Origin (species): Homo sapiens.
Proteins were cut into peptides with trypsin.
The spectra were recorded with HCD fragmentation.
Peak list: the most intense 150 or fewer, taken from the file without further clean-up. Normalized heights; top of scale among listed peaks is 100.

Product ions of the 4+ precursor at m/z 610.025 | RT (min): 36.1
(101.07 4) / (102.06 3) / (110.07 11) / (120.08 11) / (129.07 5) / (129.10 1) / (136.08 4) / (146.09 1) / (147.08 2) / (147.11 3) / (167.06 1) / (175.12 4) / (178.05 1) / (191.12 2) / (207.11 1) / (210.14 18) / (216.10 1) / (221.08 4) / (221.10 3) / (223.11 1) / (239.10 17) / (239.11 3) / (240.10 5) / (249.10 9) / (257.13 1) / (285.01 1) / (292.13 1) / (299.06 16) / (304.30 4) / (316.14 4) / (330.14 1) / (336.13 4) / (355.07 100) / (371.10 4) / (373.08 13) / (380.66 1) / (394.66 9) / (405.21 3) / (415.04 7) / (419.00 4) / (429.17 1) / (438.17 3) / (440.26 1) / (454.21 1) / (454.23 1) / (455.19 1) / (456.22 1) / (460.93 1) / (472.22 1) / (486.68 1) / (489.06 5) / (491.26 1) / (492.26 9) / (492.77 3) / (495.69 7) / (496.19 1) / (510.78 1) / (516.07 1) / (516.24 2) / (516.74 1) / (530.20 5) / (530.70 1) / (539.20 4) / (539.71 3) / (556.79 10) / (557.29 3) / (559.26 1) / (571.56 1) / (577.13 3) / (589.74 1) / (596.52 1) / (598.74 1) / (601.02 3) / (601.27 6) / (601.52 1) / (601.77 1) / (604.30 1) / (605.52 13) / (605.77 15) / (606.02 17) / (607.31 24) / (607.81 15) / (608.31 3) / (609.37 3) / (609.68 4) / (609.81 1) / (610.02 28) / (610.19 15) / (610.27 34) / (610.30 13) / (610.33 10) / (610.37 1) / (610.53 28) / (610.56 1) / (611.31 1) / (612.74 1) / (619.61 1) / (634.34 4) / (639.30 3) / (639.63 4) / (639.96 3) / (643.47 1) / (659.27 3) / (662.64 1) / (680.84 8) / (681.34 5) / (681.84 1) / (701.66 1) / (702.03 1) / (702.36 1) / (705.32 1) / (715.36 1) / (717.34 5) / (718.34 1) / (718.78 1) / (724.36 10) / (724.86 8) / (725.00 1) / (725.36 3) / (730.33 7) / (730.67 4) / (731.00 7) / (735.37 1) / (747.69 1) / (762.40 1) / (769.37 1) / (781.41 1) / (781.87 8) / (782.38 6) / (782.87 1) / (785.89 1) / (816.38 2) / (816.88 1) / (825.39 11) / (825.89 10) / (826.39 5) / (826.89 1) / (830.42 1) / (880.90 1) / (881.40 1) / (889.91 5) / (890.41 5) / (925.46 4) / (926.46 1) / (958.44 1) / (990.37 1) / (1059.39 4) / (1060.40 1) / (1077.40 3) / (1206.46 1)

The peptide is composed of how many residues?
20 residues in total.

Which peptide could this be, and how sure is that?
1. (-17.03)-QHSWHESDSFTENAPC(+57.02)RPLR [0.99]

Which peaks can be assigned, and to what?
101.07 Q immonium | 102.06 E immonium | 110.07 H immonium | 120.08 F immonium | 175.12 y1 | 221.10 a2 | 249.10 b2 | 330.14 b5²⁺ | 336.13 b3 | 394.66 b6²⁺ | 405.21 y10³⁺ | 429.17 b7-H2O²⁺ | 438.17 b7²⁺ | 454.23 y11³⁺ | 486.68 b8-H2O²⁺ | 492.26 y8²⁺ | 492.77 y8²⁺ 13C | 495.69 b8²⁺ | 496.19 b8²⁺ 13C | 530.20 b9-H2O²⁺ | 530.70 b9-H2O²⁺ 13C | 539.20 b9²⁺ | 539.71 b9²⁺ 13C | 556.79 y9²⁺ | 557.29 y9²⁺ 13C | 605.52 precursor-H2O⁴⁺ | 605.77 precursor-NH3⁴⁺ | 606.02 precursor-NH3⁴⁺ 13C | 607.31 y10²⁺ | 607.81 y10²⁺ 13C | 608.31 y10²⁺ 13C2 | 610.02 precursor⁴⁺ | 610.27 precursor⁴⁺ 13C | 612.74 b10²⁺ | 639.30 y16³⁺ | 639.63 y16³⁺ 13C | 639.96 y16³⁺ 13C2 | 659.27 b5 | 680.84 y11²⁺ | 681.34 y11²⁺ 13C | 681.84 y11²⁺ 13C2 | 715.36 y12-H2O²⁺ | 718.78 b12-H2O²⁺ | 724.36 y12²⁺ | 724.86 y12²⁺ 13C | 725.36 y12²⁺ 13C2 | 730.33 y18³⁺ | 730.67 y18³⁺ 13C | 731.00 y18³⁺ 13C2 | 781.41 y6-NH3 | 781.87 y13²⁺ | 782.38 y13²⁺ 13C | 782.87 y13²⁺ 13C2 | 816.38 y14-H2O²⁺ | 816.88 y14-H2O²⁺ 13C | 825.39 y14²⁺ | 825.89 y14²⁺ 13C | 826.39 y14²⁺ 13C2 | 826.89 y14²⁺ 13C3 | 880.90 y15-H2O²⁺ | 881.40 y15-NH3²⁺ | 889.91 y15²⁺ | 890.41 y15²⁺ 13C | 958.44 y16²⁺ | 990.37 b8 | 1059.39 b9-H2O | 1060.40 b9-H2O 13C | 1077.40 b9 | 1206.46 b10-H2O